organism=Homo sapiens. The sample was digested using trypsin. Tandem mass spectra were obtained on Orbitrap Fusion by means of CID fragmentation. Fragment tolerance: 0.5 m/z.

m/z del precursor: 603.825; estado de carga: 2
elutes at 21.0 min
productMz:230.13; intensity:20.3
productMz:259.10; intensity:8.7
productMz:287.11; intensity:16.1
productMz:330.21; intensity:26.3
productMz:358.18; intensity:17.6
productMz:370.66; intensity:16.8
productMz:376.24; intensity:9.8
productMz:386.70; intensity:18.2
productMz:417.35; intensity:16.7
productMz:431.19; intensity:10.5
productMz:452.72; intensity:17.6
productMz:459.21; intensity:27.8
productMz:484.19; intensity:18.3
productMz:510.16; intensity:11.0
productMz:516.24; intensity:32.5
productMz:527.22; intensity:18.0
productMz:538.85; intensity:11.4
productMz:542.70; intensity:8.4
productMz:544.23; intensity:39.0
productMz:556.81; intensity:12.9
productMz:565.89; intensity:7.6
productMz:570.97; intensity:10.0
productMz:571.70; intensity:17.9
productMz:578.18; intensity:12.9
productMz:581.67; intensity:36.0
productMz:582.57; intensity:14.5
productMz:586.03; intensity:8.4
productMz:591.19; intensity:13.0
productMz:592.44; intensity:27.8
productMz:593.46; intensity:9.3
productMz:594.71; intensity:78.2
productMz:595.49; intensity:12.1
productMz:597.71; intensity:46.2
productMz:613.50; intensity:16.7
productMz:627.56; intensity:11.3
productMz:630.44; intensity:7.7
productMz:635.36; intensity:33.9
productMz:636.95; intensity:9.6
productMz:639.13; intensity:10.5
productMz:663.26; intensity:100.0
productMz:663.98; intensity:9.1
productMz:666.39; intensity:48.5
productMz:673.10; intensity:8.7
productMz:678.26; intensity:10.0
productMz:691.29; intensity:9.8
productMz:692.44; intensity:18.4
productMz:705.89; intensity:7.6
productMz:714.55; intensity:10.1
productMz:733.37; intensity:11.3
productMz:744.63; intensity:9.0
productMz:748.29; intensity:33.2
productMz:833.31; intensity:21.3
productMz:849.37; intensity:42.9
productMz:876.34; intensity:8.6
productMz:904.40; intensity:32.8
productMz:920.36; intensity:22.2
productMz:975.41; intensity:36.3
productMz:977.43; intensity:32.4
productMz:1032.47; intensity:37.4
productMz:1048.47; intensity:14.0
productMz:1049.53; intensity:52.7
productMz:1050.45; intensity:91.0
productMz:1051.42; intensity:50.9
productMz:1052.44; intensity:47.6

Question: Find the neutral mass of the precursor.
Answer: A neutral mass of 1205.635 Da follows from (m/z − 1.00728) × 2.

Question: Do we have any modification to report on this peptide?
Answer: Yes. Modification entry: a TMT 6/10/11-plex tag on the N-terminus.

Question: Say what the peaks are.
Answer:
mz,ion
544.23,y6
691.29,y7 +F
748.29,y8 +G
849.37,y9 +T
920.36,y10 +A
287.11,b1 +(+229.16)-G
358.18,b2 +A
459.21,b3 +T
516.24,b4 +G
663.26,b5 +F
904.40,b8 +PGS
975.41,b9 +A
1032.47,b10 +G
527.22,y6-NH3
259.10,a1
330.21,a2
431.19,a3
594.71,prec-H2O^2

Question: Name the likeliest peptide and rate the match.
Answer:
1. (+229.16)-GATGFPGSAGR (prob. 99%)

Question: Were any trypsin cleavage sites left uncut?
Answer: Zero.